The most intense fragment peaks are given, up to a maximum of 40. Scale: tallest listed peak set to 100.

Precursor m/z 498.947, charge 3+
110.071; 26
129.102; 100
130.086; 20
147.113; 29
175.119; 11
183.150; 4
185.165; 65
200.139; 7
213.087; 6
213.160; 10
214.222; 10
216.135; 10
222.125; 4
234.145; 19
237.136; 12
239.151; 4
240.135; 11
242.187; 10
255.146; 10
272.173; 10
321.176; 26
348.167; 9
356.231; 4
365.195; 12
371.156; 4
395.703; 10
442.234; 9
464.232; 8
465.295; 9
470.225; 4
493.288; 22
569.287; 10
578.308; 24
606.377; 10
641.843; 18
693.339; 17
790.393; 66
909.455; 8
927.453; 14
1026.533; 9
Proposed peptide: VLKQVHPDTGVSSK [confident, 99%]
Elemental formula: C65H111N19O21
Monoisotopic mass: 1493.8202 Da
Intensity explained: 84%
Bonds covered: 9 of 13
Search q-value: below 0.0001
Order not fixed by the main ion series: V1-L2, K3-Q4, T9-V11
Identified fragments:
110.071 → immonium H
129.102 → y1-H2O+
130.086 → y1-NH3+
147.113 → y1+
185.165 → a2+
213.087 → int(PD)
213.160 → b2+
216.135 → y2-H2O+
234.145 → y2+
237.136 → int(VH)
242.187 → int(LK)
321.176 → y3+
356.231 → int(KQV)
365.195 → int(QVH)
371.156 → int(PDTG)
395.703 → y8++
464.232 → y9++
470.225 → int(PDTGV)
493.288 → int(KQVH)
569.287 → y11-NH3++
578.308 → y6+
641.843 → y12++
693.339 → y7+
790.393 → y8+
909.455 → y9-H2O+
927.453 → y9+
1026.533 → y10+

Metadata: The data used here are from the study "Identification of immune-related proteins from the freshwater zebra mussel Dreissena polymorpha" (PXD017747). Taxonomy: Dreissena polymorpha. For digestion, trypsin was used. These spectra were measured on Q Exactive HF.